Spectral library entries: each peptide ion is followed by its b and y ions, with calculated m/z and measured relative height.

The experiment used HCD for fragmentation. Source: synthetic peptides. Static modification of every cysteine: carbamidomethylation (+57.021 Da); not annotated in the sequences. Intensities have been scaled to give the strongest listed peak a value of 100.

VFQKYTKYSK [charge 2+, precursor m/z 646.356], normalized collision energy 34
147.113	37	y1+
234.145	41	y2+
247.144	38	b2+
375.203	31	b3+
397.208	39	y3+
459.258	14	y7++
523.287	20	y8++
525.303	20	y4+
596.822	68	y9++
626.351	28	y5+
666.361	19	b5+
767.409	13	b6+
789.414	82	y6+
917.509	100	y7+
1045.568	41	y8+

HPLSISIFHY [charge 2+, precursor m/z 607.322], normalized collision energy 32
182.081	5	y1+
235.119	89	b2+
319.140	100	y2+
348.203	6	b3+
435.235	3	b4+
448.255	5	b8++
466.208	28	y3+
516.785	27	b9++
538.792	27	y9++
548.319	7	b5+
579.293	7	y4+
635.351	11	b6+
666.325	20	y5+
748.435	21	b7+
779.409	11	y6+
866.441	50	y7+
895.504	55	b8+
979.525	37	y8+
1032.562	2	b9+
1076.578	51	y9+

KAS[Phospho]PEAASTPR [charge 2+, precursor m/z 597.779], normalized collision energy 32
175.119	4	y1+
200.139	28	b2+
272.172	7	y2+
367.138	4	b3+
414.714	12	y8++
460.251	6	y4+
531.289	8	y5+
602.326	19	y6+
731.368	7	y7+
828.421	100	y8+
995.419	6	y9+
1066.456	5	y10+

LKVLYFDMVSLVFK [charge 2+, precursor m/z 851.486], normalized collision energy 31
147.113	24	y1+
242.186	81	b2+
294.181	43	y2+
341.255	81	b3+
393.250	10	y3+
454.339	29	b4+
593.366	29	y5+
617.402	19	b5+
794.944	19	y13++
938.502	33	y8+
1085.570	67	y9+
1109.606	10	b9+
1248.633	100	y10+
1361.717	76	y11+
1460.786	62	y12+

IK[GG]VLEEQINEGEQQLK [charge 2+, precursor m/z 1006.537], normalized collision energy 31
147.113	12	y1+
260.197	13	y2+
356.229	51	b2+
388.255	15	y3+
455.298	95	b3+
516.314	21	y4+
568.382	30	b4+
645.357	8	y5+
697.424	26	b5+
702.378	54	y6+
812.912	5	b13++
826.467	23	b6+
831.421	32	y7+
876.942	5	b14++
945.464	100	y8+
949.995	36	y15++
954.525	21	b7+
1058.548	54	y9+
1067.609	26	b8+
1181.652	5	b9+
1186.606	52	y10+
1310.695	7	b10+
1315.649	61	y11+
1444.691	73	y12+
1557.776	84	y13+
1656.844	79	y14+